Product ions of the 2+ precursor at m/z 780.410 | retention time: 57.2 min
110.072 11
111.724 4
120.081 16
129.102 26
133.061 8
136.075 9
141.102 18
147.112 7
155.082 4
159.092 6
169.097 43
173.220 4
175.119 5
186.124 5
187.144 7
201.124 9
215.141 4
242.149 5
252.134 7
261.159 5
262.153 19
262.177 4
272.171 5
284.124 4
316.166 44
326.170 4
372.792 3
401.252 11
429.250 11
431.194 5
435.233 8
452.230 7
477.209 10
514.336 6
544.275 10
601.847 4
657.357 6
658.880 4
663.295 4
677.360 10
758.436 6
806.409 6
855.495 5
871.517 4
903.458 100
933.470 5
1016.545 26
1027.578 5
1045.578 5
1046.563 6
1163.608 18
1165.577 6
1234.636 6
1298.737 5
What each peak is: y1 (175.12), y2 (272.17), y3 (435.23), y5 (677.36), y6 (806.41), y7 (903.46), y7²⁺ (452.23), y8 (1016.55), y9 (1163.61), y10 (1234.64), b3 (326.17), b5 (544.28), b6 (657.36), a2 (201.12), int PA-CO (141.10), int PA (169.10), int FL (261.16), int DPA (284.12), int PAF (316.17), int PAFL (429.25), int DPAF (431.19), imm(F) (120.08), imm(Y) (136.08)
Possible peptides: {"LDPAFLPEIEYPR": "99%"}
PTMs: none
Share of listed intensity explained: 64%
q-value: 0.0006

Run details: Digestion of the proteins employed trypsin. Note that the data were acquired on Q Exactive with HCD fragmentation.